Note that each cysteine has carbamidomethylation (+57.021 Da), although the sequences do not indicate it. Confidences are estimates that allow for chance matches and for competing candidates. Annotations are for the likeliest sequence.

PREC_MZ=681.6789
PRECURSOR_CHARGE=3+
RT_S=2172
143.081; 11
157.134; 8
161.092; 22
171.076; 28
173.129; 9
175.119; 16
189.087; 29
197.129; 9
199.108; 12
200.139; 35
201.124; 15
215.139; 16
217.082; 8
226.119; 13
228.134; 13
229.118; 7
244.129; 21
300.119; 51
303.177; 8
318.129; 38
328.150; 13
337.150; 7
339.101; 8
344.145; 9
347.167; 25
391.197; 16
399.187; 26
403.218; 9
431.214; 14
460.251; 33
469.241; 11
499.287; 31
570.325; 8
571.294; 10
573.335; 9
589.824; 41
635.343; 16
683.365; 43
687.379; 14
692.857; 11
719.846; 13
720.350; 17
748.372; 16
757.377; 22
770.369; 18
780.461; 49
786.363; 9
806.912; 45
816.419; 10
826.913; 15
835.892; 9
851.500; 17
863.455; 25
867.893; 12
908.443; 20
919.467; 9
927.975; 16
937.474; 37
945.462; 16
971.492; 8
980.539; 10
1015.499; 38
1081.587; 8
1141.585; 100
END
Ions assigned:
y10 1141.59
b3-18 300.12
y14^2+ 806.91
b3 318.13
internal-NL-28 200.14
y4 460.25
b2 189.09
b2-18 171.08
y15^2+ 863.46
y3 347.17
a2 161.09
y13^2+ 757.38
internal-DK 244.13
y8 945.46
y11^2+ 635.34
y1 175.12
y16^2+ 927.98
y13-18^2+ 748.37
internal-VE-28 201.12
b4 431.21
y6 687.38
internal-NL 228.13
y12^2+ 692.86
y7 816.42
y10^2+ 571.29
y5 573.34
internal-PV 197.13
y16-17^2+ 919.47
a4 403.22
internal-VED 344.15
internal-SE 217.08
y17^2+ 971.49
internal-VE 229.12
What it could be:
1. TSEIVEDKPVEENLIGDR - 0.99
Modified residues: none
Chemical formula: C86H143N23O34
Bonds covered: 15 of 17
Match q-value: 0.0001
From protein: Ribosome hibernation promotion factor (hpf, P74518)
Protein positions: 108-125
Taxon: Synechocystis sp.
Measured neutral mass: 2042.015 Da

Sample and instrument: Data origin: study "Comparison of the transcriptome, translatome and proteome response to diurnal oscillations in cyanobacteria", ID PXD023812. Sample species: Synechocystis sp. PCC 6803 substr. GT-I. Conditions of this sample: strain: PCC 6803 substrain GT-I; material: cells; medium: BG-11; setting: turbidostat photobioreactor, artificial day-night light regime, 7% CO2. For digestion, trypsin was used. Which instrument and fragmentation? Q Exactive HF and HCD.